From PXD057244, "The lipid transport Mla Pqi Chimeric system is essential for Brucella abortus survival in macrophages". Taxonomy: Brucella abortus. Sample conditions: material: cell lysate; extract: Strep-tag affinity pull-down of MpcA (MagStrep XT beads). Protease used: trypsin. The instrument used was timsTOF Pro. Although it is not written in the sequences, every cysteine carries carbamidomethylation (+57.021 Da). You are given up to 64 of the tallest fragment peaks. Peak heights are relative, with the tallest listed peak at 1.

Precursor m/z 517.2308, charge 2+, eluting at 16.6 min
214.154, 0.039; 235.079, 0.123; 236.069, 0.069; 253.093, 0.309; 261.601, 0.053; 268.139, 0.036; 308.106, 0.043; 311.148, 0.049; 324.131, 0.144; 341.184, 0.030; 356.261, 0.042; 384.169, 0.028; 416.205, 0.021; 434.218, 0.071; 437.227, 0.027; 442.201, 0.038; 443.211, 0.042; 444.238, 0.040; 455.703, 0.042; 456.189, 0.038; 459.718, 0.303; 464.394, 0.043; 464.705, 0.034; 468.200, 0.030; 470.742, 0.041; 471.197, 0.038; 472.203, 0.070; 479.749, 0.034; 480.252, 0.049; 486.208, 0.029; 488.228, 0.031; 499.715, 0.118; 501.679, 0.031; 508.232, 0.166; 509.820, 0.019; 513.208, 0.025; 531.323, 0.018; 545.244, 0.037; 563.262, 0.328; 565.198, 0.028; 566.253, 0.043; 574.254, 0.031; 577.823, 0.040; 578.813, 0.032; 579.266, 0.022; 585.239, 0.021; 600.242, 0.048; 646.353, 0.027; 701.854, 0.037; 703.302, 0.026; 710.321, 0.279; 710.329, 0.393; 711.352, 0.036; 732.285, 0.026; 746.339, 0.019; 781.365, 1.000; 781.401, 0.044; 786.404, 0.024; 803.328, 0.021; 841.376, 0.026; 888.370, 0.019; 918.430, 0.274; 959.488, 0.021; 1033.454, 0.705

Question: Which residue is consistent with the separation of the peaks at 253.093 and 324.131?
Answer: The residue mass of alanine (A) is 71.037, which matches the gap of 71.038.

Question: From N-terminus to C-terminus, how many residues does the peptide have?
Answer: It has 9 residues.

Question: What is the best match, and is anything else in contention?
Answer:
* DHAFEMAGR (firm, 99%)

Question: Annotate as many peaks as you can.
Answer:
y4+	434.218
y5+	563.262
y6+	710.329
y7+	781.365
y8+	918.430
y8++	459.718
b2+	253.093
b3+	324.131
b4+	471.197
b5+	600.242
y4-H2O+	416.205
precursor+	1033.454

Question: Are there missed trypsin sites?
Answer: It has none.

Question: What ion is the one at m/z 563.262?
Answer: That's y5+ at m/z 563.262, in other words the last 5 residues (EMAGR), charge 1+.